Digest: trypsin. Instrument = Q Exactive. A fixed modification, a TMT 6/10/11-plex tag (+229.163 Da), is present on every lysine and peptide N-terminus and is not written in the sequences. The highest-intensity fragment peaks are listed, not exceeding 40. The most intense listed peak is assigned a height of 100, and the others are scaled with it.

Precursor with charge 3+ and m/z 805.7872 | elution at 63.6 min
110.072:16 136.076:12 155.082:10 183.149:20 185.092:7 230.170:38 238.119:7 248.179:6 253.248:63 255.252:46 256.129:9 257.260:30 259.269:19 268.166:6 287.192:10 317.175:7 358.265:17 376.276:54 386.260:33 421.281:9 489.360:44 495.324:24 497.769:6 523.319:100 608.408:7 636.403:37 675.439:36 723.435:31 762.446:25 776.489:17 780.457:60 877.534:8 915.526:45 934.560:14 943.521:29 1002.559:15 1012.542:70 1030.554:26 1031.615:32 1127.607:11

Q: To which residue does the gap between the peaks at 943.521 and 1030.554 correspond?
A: Taking the difference yields 87.033, in agreement with serine (S), residue mass 87.032.

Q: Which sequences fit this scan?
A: GVHLSGYSPLGSPGTTWLK
Match confidence: confident, 99%

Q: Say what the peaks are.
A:
b(3)+ 523.319
b(8)-H2O+ 1012.542
b(6)+ 780.457
y(1)+ 376.276
a(7)+ 915.526
y(2)+ 489.360
intact tag 230.170
b(4)+ 636.403
y(3)+ 675.439
b(2)+ 386.260
y(7)+ 1031.615
b(5)+ 723.435
b(7)+ 943.521
b(8)+ 1030.554
b(6)-H2O+ 762.446
a(3)+ 495.324
y(4)+ 776.489
a(2)+ 358.265
Imm-H 110.072
a(8)+ 1002.559
y(6)+ 934.560
Imm-Y 136.076
b(9)+ 1127.607
internal-PG 155.082
b(1)+ 287.192
internal-PGT 256.129
y(5)+ 877.534
a(4)+ 608.408
internal-SP 185.092
internal-PGT-H2O 238.119
internal-PLG 268.166